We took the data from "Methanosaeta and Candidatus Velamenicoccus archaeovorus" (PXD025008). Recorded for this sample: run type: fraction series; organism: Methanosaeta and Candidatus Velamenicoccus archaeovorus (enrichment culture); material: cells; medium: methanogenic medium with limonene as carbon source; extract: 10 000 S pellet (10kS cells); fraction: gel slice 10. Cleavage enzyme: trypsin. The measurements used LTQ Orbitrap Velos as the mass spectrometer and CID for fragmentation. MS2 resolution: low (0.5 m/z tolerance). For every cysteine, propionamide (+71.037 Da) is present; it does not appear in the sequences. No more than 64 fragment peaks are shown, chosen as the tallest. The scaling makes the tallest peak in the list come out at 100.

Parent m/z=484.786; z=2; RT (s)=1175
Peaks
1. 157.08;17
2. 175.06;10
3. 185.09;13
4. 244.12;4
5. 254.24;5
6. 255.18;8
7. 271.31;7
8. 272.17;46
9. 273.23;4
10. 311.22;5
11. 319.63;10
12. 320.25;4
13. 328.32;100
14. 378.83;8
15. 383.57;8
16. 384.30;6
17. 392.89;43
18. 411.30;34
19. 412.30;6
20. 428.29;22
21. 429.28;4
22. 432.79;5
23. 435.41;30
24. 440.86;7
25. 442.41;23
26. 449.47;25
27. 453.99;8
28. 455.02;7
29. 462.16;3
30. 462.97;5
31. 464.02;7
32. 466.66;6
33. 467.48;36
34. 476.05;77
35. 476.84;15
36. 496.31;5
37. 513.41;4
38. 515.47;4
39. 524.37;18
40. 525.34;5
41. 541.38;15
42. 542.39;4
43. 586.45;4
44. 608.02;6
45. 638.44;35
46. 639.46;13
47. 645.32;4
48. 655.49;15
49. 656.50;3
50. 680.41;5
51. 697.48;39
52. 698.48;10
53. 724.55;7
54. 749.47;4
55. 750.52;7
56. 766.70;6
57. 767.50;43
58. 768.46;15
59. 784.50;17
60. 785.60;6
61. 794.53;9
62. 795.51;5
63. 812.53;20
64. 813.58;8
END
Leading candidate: ALENIRPR (very high, 99%)
Mods: none
Formula: C41H73N15O12
Theoretical neutral mass: 967.5563 Da
Share of listed intensity explained: 68%
Bonds covered: 5 of 7
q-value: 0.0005
Measured neutral mass: 967.557 Da
Residues whose order the peaks leave open: N4-R6
Peak identities: 328.32 -> y5^2; 476.05 -> p-H2O^2; 272.17 -> y2; 767.50 -> y6-NH3; 392.89 -> y6^2; 697.48 -> b6; 638.44 -> y5-NH3; 411.30 -> y3-NH3 or b4-NH3; 449.47 -> y7^2; 428.29 -> y3 or b4; 524.37 -> b5-NH3 or y4-NH3; 157.08 -> y1-H2O or a2; 784.50 -> y6; 768.46 -> y6-NH3 M+1; 541.38 -> y4 or b5; 655.49 -> y5; 185.09 -> b2; 639.46 -> y5-NH3 M+1; 175.06 -> y1; 698.48 -> b6 M+1; 794.53 -> b7; 255.18 -> y2-NH3; 785.60 -> y6 M+1; 795.51 -> b7 M+1; 254.24 -> y2-H2O; 680.41 -> b6-NH3; 656.50 -> y5 M+1